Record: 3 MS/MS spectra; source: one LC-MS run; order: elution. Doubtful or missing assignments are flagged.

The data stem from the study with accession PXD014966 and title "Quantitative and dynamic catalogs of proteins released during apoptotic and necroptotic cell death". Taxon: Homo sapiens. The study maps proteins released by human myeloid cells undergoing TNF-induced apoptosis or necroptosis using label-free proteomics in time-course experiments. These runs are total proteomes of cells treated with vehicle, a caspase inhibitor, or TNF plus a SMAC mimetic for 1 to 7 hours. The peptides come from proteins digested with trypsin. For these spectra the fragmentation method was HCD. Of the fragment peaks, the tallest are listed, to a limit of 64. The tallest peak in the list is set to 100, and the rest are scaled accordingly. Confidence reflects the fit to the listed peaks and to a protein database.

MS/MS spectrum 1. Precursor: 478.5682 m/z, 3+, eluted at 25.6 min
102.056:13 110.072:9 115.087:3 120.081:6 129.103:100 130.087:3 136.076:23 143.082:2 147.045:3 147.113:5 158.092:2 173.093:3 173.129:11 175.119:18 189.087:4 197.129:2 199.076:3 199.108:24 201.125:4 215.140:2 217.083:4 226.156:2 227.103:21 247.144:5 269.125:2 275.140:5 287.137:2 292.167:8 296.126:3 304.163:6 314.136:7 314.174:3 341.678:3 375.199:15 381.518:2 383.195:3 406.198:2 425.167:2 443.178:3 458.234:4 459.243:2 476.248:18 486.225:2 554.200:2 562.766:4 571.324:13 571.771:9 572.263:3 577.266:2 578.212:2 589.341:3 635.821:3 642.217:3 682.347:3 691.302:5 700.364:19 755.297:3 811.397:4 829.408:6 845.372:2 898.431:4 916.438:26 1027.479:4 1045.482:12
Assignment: YKPESEE(-h2o)LTAER [likely]; alternatively YKPESEELT(-h2o)AER [long shot]
These differ only in where the modification sits.
Protein match: Protein disulfide-isomerase (P4HB, P07237); Position in protein: 327-338; Neutral mass: 1432.683 Da
Ion assignments under the best match: y8 (916.44), PE-CO internal (199.11), immonium Y (136.08), PE internal (227.10), y6 (700.36), y1 (175.12), y4 (476.25), y3 (375.20), y5-H2O (571.32), immonium E (102.06), y9 (1045.48), y10^2 (571.77), b2 (292.17), PES internal (314.14), y7 (829.41), y2 (304.16), b2-NH3 (275.14), y10-H2O^2 (562.77), ES internal (217.08), ES-CO internal (189.09), y7-H2O (811.40), y8-H2O (898.43), y4-H2O (458.23), y9-H2O (1027.48), PESE internal (443.18), TA internal (173.09), y11^2 (635.82), y6-H2O (682.35), y6-H2O^2 (341.68), PES-H2O internal (296.13), y10^3 (381.52), y1-NH3 (158.09), b7 (845.37), y7-H2O^2 (406.20), LT-H2O internal (197.13), KP internal (226.16), y2-NH3 (287.14), LT internal (215.14)

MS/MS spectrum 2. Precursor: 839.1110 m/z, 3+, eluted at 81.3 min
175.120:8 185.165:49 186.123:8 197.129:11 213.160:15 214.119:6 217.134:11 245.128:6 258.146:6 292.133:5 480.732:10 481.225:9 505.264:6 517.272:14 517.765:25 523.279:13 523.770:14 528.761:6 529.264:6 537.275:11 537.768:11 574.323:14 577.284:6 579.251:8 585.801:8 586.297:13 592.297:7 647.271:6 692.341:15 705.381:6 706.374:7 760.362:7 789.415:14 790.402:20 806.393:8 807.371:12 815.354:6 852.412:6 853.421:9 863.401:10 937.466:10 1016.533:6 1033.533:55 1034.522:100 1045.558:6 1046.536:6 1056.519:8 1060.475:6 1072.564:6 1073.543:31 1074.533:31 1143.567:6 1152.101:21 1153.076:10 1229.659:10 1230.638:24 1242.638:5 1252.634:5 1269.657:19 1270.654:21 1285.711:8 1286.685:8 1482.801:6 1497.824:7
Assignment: VIPSQEHLNGPLPVPFTN(deam)GEIQK [toss-up]; alternatively VIPSQEHLN(deam)GPLPVPFTNGEIQK [long shot]
These differ only in where the modification sits.
Neutral mass: 2514.311 Da
Ion assignments under the best match: y9 (1034.52), a2 (185.17), y9^2 (517.77), y11 (1230.64), y21^2 (1152.10), y7 (790.40), b2 (213.16), PSQEHL internal (692.34), y5 (574.32), y8 (937.47), b12 (1285.71), y14 (1497.82), b10-H2O^2 (529.26), y21-NH3^2 (1143.57), PFTN(deam)GE internal (647.27), y2-NH3 (258.15)

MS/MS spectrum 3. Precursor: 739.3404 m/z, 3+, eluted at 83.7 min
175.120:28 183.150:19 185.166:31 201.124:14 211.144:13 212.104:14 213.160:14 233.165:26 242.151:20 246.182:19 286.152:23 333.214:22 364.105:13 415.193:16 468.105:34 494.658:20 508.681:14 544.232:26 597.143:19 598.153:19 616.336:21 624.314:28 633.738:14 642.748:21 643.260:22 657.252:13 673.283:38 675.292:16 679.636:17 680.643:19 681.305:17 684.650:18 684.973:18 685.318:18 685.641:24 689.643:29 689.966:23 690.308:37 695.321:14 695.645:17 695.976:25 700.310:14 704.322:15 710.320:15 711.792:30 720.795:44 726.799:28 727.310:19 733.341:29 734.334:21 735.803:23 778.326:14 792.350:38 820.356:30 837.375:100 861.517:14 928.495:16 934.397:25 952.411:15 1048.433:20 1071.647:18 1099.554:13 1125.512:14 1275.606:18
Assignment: no peptide assigned
Neutral mass: 2214.999 Da